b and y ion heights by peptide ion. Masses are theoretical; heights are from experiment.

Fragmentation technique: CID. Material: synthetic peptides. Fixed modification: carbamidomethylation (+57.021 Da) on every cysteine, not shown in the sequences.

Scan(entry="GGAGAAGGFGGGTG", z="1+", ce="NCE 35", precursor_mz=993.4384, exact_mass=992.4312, mz=[348.151,495.220,499.226,552.241,609.263,646.294,680.300,703.316,751.337,760.337,808.358,817.359,879.396,918.406,936.417], ab=[5,19,10,29,81,43,76,21,17,29,38,26,26,100,5], ion=["y5+","y6+","b8+","y7+","y8+","b9+","y9+","b10+","y10+","b11+","y11+","b12+","y12+","b13+","y13+"])

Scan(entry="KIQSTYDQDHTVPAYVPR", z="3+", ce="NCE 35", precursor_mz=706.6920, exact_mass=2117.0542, mz=[229.142,242.186,272.172,351.700,370.245,371.240,457.277,520.288,534.303,540.254,558.325,577.801,605.341,608.783,641.831,659.307,699.344,702.393,721.388,757.368,780.876,792.886,801.462,831.400,836.415,874.418,874.916,902.509,923.952,938.945,964.473,972.479,995.487,1039.568,1079.500,1216.559,1282.654,1416.675], ab=[1,5,16,11,3,10,1,26,5,3,6,5,8,32,23,78,15,94,2,2,17,2,55,11,54,3,63,44,11,51,9,9,100,8,25,2,2,2], ion=["b4++","b2+","y2+","y6++","b3+","y3+","b4+","y9++","y4+","b9++","b5+","y10++","y5+","b10++","y11++","b11++","y12++","y6+","b6+","b13++","y13++","b14++","y7+","y14++","b7+","b15++","y15++","y8+","b16++","y16++","b8+","b17++","y17++","y9+","b9+","b10+","y11+","b12+"])

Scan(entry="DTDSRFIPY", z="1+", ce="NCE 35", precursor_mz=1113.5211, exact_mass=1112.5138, mz=[575.242,695.388,722.310,782.420,835.394,897.446,932.447,998.494], ab=[5,1,5,100,11,2,3,38], ion=["b5+","y5+","b6+","y6+","b7+","y7+","b8+","y8+"])

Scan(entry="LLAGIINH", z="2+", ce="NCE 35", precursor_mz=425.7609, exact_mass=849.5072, mz=[227.175,270.120,298.213,312.677,355.234,369.219,383.204,468.318,496.288,553.309,581.402,624.346,737.430], ab=[42,3,9,3,4,2,19,13,4,19,2,100,3], ion=["b2+","y2+","b3+","y6++","b4+","y7++","y3+","b5+","y4+","y5+","b6+","y6+","y7+"])

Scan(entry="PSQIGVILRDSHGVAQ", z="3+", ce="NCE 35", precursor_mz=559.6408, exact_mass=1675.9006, mz=[185.092,218.114,313.151,357.164,374.203,426.235,435.215,482.801,483.256,511.262,540.314,548.299,582.325,597.833,598.294,626.344,652.359,680.870,682.886,695.409,713.321,730.404,746.915,765.923,790.431,869.422,982.506,1079.621], ab=[3,12,8,14,3,8,2,1,3,67,14,12,2,2,8,58,17,29,49,2,2,72,68,100,81,1,2,1], ion=["b2+","y2+","b3+","y7++","y4+","b4+","y8++","b9++","b5+","y5+","b10++","y10++","b6+","y11++","y6+","y12++","b12++","b13++","y13++","b7+","y7+","b14++","y14++","b15++","y15++","y8+","y9+","b10+"])